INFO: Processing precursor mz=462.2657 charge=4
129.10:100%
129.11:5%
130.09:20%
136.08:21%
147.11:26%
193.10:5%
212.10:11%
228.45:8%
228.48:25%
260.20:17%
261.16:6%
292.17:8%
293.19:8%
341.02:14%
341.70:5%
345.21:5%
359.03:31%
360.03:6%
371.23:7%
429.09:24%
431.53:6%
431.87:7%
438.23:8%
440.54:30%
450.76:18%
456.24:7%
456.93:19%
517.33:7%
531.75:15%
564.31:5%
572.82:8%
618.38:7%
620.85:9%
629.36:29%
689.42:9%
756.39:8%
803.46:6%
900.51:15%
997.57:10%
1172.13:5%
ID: KYKPLNTTPNATKEIK
P(correct): 0.99
Calculated monoisotopic mass: 1845.0360 Da | Precursor error: -1.2 ppm | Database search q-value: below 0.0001 | Source protein: Serine/threonine-protein phosphatase 1 regulatory subunit 10 (PPP1R10, Q96QC0) | Species: Homo sapiens | Stretches of unproven order: K1-Y2, K3-T8, K13-E14
Fragment annotation:
- y1-H2O, 129.10
- y1-NH3, 130.09
- imm Y, 136.08
- y1, 147.11
- y2, 260.20
- b2, 292.17
- y6(2+), 345.21
- y3-H2O, 371.23
- y8(2+), 450.76
- y4, 517.33
- y5, 618.38
- y6, 689.42
- y7, 803.46
- y8, 900.51

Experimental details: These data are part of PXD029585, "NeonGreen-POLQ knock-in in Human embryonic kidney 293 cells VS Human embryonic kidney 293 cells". Origin (species): Homo sapiens. Conditions of this sample: strain: HEK-293T; material: nuclear extract; extract: mNeonGreen-Trap immunoprecipitation. Digest: trypsin. Setup: Orbitrap Exploris 480, HCD.